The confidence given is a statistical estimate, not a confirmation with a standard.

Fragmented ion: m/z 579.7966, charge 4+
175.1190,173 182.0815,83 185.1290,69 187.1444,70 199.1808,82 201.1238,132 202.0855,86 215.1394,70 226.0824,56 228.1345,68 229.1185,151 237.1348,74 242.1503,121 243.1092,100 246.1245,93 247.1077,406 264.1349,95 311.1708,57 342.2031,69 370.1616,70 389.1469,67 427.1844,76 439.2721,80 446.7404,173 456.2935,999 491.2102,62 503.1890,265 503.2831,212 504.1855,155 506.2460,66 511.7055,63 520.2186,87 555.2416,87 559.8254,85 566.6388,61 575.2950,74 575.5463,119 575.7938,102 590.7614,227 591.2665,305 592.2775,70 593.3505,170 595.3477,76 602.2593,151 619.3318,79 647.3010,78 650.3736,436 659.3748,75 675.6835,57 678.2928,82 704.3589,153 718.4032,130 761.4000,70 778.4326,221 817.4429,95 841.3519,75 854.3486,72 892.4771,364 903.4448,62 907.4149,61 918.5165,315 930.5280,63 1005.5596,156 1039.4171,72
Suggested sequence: QYNDVHNQGAALLNQGHPAIR
Reliability: very strong, 99%
Mods: none
Chemical formula: C99H154N34O31
Calculated mass: 2315.1519 Da
Mass error: +2.3 ppm
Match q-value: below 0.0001
Measured neutral mass: 2315.157 Da
Matched peaks: y(1) (175.1190); int(AL) (185.1290); int(LN) (228.1345); int(VH) (237.1348); int(NQ) (243.1092); a(2) (264.1349); b(6)-18^2 (370.1616); b(3)-17 (389.1469); b(7)-18^2 (427.1844); y(8)^2 (446.7404); y(4) (456.2935); b(8)-18^2 (491.2102); b(4)-18 (503.1890); y(9)^2 (503.2831); b(9)-17^2 (520.2186); b(10)-18^2 (555.2416); y(10)^2 (559.8254); p-18^4 (575.2950); p-18^4 isotope (575.5463); p-18^4 2nd isotope (575.7938); b(11)-18^2 (590.7614); b(11)-18^2 isotope (591.2665); y(5) (593.3505); y(11)^2 (595.3477); b(5)-18 (602.2593); b(12)-18^2 (647.3010); y(6) (650.3736); y(13)^2 (659.3748); y(19)^3 (675.6835); y(7)-17 (761.4000); y(7) (778.4326); b(7)-17 (854.3486); y(8) (892.4771); y(9) (1005.5596); b(9)-17 (1039.4171)

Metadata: Proteins were digested with trypsin. The data were collected using HCD fragmentation.